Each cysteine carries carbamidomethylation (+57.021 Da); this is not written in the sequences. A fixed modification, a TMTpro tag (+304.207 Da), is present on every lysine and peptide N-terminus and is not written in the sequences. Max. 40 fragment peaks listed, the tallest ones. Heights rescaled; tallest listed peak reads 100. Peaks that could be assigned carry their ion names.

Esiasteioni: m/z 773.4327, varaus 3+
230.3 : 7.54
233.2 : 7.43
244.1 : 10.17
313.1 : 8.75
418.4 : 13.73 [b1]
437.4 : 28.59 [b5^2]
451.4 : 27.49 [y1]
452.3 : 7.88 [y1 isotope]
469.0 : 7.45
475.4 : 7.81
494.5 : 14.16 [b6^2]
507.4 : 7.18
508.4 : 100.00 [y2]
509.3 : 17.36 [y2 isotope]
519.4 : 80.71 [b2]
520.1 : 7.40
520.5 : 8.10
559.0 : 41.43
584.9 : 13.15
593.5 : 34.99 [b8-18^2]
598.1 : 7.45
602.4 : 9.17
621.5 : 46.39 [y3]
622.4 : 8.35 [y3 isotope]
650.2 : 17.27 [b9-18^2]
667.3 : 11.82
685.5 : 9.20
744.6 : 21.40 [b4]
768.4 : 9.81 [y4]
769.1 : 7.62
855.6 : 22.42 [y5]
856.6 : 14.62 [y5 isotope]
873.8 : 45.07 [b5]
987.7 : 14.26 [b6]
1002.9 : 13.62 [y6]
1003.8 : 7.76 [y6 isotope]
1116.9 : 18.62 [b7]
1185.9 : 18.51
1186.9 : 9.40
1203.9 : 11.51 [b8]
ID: LTPQENESLFSFLGK (almost certain)
PTMs: only the fixed ones
Elemental formula: C94[13C]14H170N20[15N]4O31
Precursor mass error: -2.3 ppm
Intensity explained: 74%
Cleavages seen: 13 of 14
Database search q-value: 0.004
Residues the ladder does not order: P3-Q4

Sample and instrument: The sample was sourced from Mus musculus. The study compares seven quantitative proteomics strategies (label-free DDA, BoxCar, DIA, and several TMTpro methods including MS2, SPS-MS3, real-time search and complementary ion quantification) on cerebellum from wild type and Fmr1 knockout mice, a model of Fragile X Syndrome. Four biological replicates per genotype, each pooled from three mice, were prepared. In TMT runs all samples of both genotypes are multiplexed in one run. Recorded for this sample: material: cerebellum; tmt mix: wild type and Fmr1 knockout. Proteins were digested with trypsin. MS2 spectra: HCD, acquired on Orbitrap Eclipse. MS2 resolution: low (0.5 m/z tolerance).